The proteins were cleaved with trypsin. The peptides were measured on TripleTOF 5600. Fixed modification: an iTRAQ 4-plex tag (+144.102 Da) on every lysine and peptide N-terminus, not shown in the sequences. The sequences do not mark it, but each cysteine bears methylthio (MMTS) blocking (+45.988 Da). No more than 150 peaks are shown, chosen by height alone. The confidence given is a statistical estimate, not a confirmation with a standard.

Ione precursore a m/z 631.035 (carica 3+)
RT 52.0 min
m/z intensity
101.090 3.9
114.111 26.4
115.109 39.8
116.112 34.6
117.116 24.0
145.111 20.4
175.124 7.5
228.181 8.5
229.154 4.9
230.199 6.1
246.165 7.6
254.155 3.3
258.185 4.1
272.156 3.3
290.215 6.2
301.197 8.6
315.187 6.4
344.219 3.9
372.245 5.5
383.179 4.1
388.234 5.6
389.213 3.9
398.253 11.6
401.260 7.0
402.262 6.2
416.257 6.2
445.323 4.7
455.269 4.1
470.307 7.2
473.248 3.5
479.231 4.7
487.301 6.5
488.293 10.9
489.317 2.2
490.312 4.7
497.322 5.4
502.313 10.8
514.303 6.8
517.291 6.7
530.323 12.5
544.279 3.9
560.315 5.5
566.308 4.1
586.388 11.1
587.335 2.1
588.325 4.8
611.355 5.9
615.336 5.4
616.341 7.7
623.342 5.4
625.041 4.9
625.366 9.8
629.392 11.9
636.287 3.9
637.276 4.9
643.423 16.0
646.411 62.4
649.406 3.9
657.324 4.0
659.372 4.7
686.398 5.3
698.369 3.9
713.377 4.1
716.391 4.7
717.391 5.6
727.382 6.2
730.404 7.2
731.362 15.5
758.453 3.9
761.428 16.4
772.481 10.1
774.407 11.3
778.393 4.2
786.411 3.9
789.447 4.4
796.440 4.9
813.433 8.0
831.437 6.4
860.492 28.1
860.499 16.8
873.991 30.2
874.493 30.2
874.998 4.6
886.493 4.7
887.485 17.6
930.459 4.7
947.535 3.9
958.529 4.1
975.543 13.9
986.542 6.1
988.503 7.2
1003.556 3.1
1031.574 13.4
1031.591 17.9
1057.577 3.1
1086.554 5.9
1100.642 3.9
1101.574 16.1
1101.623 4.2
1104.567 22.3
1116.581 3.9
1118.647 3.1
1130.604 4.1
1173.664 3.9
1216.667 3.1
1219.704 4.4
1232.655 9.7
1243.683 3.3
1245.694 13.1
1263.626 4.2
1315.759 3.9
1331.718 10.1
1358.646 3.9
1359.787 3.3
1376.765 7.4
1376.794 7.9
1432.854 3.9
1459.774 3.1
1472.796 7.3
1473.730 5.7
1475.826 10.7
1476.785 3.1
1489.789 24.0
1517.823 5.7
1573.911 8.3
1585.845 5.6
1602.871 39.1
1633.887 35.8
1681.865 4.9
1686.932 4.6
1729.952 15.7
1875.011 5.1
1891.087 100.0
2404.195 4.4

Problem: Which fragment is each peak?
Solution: 646.411 = y(4) | 761.428 = y(5) +D | 860.499 = y(6) +V | 975.543 = y(7) +D | 1104.567 = y(8) +E | 1376.765 = y(9) +K | 1475.826 = y(10) +V | 1633.887 = y(12) +GT | 416.257 = b(3) +LGT | 1031.591 = b(7) | 1245.694 = b(9) +VD | 623.342 = b(9)++ | 629.392 = y(4)-NH3 | 315.187 = y(4)-NH3++ | 1086.554 = y(8)-H2O | 544.279 = y(8)-NH3++ | 398.253 = b(3)-H2O | 497.322 = b(4)-H2O | 230.199 = a(1) | 625.041 = precursor-H2O+++ | 625.366 = precursor-NH3+++ | 1891.087 = precursor | 616.341 = int VKED | 114.111 = reporter | 115.109 = reporter | 116.112 = reporter | 117.116 = reporter

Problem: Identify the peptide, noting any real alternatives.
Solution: LGTVKEDVDKQAR, 0.99

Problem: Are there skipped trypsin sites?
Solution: 2, on the C-terminal side of K5 and K10.